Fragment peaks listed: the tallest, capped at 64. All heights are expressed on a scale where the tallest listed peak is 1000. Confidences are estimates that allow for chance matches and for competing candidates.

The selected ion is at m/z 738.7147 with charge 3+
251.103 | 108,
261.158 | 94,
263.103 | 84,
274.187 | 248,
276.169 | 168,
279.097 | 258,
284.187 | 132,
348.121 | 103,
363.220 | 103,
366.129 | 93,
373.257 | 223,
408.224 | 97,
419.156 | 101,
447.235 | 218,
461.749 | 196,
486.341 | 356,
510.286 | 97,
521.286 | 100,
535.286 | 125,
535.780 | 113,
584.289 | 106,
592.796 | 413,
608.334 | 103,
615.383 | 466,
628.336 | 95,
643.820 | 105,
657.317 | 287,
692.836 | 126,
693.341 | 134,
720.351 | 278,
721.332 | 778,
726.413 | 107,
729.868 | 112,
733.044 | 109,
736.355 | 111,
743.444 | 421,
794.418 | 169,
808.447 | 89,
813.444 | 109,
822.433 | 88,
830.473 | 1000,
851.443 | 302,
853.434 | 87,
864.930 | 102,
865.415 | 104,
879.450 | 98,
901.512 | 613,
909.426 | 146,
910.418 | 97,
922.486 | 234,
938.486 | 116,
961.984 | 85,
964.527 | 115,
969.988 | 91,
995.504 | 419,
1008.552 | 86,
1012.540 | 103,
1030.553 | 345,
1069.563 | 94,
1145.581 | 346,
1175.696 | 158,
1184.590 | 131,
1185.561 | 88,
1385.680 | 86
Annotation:
263.103: FD internal
274.187: y2
276.169: b2
363.220: y6-H2O 2+
373.257: y3
461.749: b8 2+
486.341: y4
510.286: b4
535.286: b9 2+
584.289: b10-NH3 2+
592.796: b10 2+
615.383: y5
657.317: b11 2+
692.836: b12 2+
693.341: b12 2+ 13C
726.413: y6-NH3
733.044: precursor-NH3 3+
736.355: b13 2+
743.444: y6
808.447: b7
813.444: y7-NH3
830.473: y7
901.512: y8
922.486: b8
961.984: b17-H2O 2+
969.988: y17 2+
1012.540: y9-H2O
1030.553: y9
1069.563: b9
1145.581: y10
1184.590: b10
Possible sequences:
1. KFPHLNANFDEASQELVVR [0.99]
Calculated monoisotopic mass: 2213.1229 Da
Mass error: -0.3 ppm
Matched intensity: 58%
Residues the ladder does not order: K1-F2, P3-H4, L5-A7, V18-R19

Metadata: Species of origin: Myxococcus xanthus. Proteins were subjected to digestion with trypsin. The spectra come from Orbitrap Exploris 480, and fragmentation was by HCD.